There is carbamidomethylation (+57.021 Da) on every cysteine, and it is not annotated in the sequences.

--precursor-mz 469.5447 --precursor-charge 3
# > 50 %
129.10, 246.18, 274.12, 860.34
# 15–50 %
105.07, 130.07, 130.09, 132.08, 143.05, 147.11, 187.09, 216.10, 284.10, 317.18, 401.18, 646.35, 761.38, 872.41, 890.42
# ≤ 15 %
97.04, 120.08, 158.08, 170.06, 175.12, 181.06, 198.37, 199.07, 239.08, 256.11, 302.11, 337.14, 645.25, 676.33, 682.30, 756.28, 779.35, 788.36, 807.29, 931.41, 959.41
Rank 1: DWSQEDERDVK (prob. 99%)
Calculated mass: 1405.6110 Da
Precursor error: +0.9 ppm
Explained intensity: 47%
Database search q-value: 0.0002
Source protein: Succinate--CoA ligase [ADP-forming] subunit beta, mitochondrial (A0A3Q0KS94)
Residues: 275-285
Species: Schistosoma mansoni
Measured neutral mass: 1405.612 Da
Order not fixed by the main ion series: D1-W2, S3-Q4, E7-D9
Explained peaks: 129.10: y_1-H2O; 130.09: y_1-NH3; 147.11: y_1; 246.18: y_2; 274.12: a_2; 284.10: b_2-H2O; 302.11: b_2; 401.18: int(DER); 646.35: y_5; 761.38: y_6; 872.41: y_7-H2O; 890.42: y_7

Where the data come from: The sample derives from Schistosoma mansoni. Recorded for this sample: material: esophageal fragment; time: adult, 45 days after mouse infection. Digestion: trypsin.